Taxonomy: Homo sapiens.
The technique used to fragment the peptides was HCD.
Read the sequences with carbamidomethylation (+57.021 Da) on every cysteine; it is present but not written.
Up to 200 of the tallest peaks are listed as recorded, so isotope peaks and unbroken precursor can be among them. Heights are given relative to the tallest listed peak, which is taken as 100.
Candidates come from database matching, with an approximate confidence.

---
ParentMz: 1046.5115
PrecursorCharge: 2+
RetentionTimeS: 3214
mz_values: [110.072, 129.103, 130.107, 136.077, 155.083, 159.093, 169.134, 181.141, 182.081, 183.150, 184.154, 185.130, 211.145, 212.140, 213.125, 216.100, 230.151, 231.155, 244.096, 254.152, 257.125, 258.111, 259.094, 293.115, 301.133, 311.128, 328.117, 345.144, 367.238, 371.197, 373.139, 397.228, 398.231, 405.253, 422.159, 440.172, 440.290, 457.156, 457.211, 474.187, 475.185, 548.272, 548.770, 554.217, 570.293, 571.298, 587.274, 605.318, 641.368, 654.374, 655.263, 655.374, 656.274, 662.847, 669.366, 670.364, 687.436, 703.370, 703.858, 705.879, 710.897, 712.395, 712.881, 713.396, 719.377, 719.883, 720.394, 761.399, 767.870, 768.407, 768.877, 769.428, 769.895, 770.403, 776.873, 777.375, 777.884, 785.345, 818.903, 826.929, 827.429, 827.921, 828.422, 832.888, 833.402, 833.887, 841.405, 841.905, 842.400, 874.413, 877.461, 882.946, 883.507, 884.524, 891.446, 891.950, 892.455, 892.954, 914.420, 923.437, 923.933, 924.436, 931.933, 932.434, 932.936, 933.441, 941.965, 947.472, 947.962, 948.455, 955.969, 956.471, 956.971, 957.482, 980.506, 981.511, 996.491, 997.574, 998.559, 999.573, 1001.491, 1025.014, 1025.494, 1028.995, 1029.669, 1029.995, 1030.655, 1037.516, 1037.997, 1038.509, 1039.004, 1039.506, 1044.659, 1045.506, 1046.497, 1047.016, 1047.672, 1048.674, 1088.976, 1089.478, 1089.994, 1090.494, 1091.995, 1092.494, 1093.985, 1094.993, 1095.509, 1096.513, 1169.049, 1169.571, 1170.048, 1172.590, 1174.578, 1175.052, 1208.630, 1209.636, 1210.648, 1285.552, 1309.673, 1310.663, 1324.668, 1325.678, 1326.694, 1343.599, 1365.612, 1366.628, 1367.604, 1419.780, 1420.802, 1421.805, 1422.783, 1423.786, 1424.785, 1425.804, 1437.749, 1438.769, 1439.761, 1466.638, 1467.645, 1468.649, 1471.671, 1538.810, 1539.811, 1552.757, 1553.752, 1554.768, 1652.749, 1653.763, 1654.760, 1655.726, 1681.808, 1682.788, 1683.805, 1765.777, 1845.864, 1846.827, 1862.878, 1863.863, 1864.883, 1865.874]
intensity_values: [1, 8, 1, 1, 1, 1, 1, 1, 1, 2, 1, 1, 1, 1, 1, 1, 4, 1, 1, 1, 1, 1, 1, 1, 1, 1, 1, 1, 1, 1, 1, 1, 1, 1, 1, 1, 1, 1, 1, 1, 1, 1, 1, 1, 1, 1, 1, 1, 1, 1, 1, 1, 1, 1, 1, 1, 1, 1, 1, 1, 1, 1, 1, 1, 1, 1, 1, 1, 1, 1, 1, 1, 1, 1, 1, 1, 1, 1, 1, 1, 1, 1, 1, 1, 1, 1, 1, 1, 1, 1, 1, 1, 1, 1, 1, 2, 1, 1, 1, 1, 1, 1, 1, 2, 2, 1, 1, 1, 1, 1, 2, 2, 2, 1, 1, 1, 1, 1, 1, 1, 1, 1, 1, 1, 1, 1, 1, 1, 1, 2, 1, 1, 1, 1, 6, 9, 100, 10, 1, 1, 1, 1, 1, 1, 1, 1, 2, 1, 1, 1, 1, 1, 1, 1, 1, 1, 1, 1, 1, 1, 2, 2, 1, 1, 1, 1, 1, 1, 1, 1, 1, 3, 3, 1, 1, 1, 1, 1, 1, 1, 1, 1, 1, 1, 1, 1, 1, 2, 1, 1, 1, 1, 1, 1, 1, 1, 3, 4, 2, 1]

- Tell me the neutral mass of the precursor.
  Neutral mass: 2091.008 Da; formula: (m/z − 1.00728) × 2.

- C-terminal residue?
  Y, that is, tyrosine.

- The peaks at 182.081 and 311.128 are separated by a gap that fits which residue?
  The two peaks differ by 129.047; this matches glutamate (E), residue mass 129.043.

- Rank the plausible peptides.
  TKPIWTRNPDDITNEEY, very strong, 99%

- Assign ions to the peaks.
  136.08  imm. Y
159.09  imm. W
182.08  y(1)
212.14  b(2)-H2O
213.13  b(2)-NH3
230.15  b(2)
231.16  b(2) 13C
293.12  y(2)-H2O
311.13  y(2)
328.12  int(PDD)
345.14  int(TNE)
373.14  int(NEE)
397.23  int(PIW)
398.23  int(PIW) 13C
422.16  y(3)-H2O
440.17  y(3)
440.29  b(4)
474.19  int(TNEE)
554.22  y(4)
605.32  b(10) 2+
654.37  int(PIWTR)
655.26  y(5)
655.37  int(PIWTR) 13C
662.85  b(11) 2+
719.38  b(12) 2+
719.88  b(12) 2+ 13C
761.40  b(13)-NH3 2+
769.90  b(13) 2+
770.40  b(13) 2+ 13C
826.93  b(14) 2+
827.43  b(14) 2+ 13C
874.41  y(14)-H2O 2+
882.95  b(15)-NH3 2+
883.51  b(7)
891.45  b(15) 2+
891.95  b(15) 2+ 13C
892.46  b(15) 2+ 13C2
892.95  b(15) 2+ 13C3
923.44  y(15)-NH3 2+
923.93  y(15)-NH3 2+ 13C
924.44  y(15)-NH3 2+ 13C2
931.93  y(15) 2+
932.43  y(15) 2+ 13C
932.94  y(15) 2+ 13C2
933.44  y(15) 2+ 13C3
947.47  b(16)-NH3 2+
955.97  b(16) 2+
956.47  b(16) 2+ 13C
956.97  b(16) 2+ 13C2
997.57  b(8)
1037.52  precursor-H2O 2+
1038.00  precursor-NH3 2+
1209.64  b(10)
1210.65  b(10) 13C
1324.67  b(11)
1325.68  b(11) 13C
1365.61  y(11)
1437.75  b(12)
1466.64  y(12)
1467.65  y(12) 13C
1468.65  y(12) 13C2
1538.81  b(13)
1539.81  b(13) 13C
1652.75  y(13)
1653.76  y(13) 13C
1654.76  y(13) 13C2
1765.78  y(14)
1845.86  y(15)-NH3
1862.88  y(15)

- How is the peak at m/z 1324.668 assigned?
  At m/z 1324.668 the ion is b(11), which denotes the first 11 residues (TKPIWTRNPDD), charge 1+.

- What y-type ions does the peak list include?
  y1, y2, y3, y4, y5, y11, y12, y13, y14 and y15.

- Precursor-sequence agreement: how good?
  The mass error is +8.4 ppm, as the calculated m/z is 1046.5027.

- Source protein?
  Heat shock protein HSP 90-alpha A2 (HSP90AA2P, Q14568), residues 292 to 308 (not unique: other genes encoding it, 1).